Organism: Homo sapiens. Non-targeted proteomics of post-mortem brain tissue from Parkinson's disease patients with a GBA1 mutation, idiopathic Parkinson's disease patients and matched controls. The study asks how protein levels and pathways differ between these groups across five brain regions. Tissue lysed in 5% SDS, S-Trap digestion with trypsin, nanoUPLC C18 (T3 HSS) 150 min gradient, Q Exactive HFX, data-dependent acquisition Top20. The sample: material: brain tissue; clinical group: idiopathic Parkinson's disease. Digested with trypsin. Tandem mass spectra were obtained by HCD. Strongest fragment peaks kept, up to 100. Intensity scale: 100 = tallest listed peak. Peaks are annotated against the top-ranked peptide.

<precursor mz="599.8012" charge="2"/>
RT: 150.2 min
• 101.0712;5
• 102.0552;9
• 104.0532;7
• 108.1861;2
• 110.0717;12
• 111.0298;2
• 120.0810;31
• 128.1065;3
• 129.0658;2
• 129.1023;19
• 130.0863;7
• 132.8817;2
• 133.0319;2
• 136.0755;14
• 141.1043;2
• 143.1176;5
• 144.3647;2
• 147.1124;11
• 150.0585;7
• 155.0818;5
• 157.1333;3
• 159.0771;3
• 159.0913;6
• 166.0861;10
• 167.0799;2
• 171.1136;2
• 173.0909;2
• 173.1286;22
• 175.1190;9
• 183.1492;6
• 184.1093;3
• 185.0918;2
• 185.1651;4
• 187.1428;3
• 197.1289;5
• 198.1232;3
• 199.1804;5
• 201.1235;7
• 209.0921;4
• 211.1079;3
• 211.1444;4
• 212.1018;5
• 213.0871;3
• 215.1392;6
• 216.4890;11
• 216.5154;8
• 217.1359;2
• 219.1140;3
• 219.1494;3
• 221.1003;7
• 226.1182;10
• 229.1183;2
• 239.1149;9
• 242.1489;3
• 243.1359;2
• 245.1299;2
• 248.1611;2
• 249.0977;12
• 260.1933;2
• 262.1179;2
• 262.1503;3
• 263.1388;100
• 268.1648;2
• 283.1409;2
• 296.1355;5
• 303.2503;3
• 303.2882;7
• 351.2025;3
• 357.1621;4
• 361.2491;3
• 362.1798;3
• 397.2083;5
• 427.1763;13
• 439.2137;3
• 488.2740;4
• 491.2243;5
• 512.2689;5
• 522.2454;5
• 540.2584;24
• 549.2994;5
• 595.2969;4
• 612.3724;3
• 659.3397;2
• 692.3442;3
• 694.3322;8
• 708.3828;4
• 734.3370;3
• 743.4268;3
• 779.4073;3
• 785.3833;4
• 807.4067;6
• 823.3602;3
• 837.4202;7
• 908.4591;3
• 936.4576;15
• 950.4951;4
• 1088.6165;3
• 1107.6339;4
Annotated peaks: {"y(1)": 166.09, "y(2)": 263.14, "y(6)": 659.34, "b(2)": 239.11, "b(3)": 296.14, "b(4)": 427.18, "b(5)": 540.26, "b(7)": 694.33, "b(9)": 936.46, "y(2)-18": 245.13, "b(2)-18": 221.10, "b(5)-18": 522.25, "a(9)": 908.46, "internal LPG": 268.16, "internal PGLE": 397.21, "internal HGML": 439.21, "imm. E": 102.06, "imm. M": 104.05, "imm. H": 110.07, "imm. F": 120.08}
Match: THGMLPGLEPF
Confidence: very strong
Mods: none | Cleavages seen: 7 of 10 | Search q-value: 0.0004 | Species: Homo sapiens | Residues the ladder does not order: T1-H2, P6-G7, L8-E9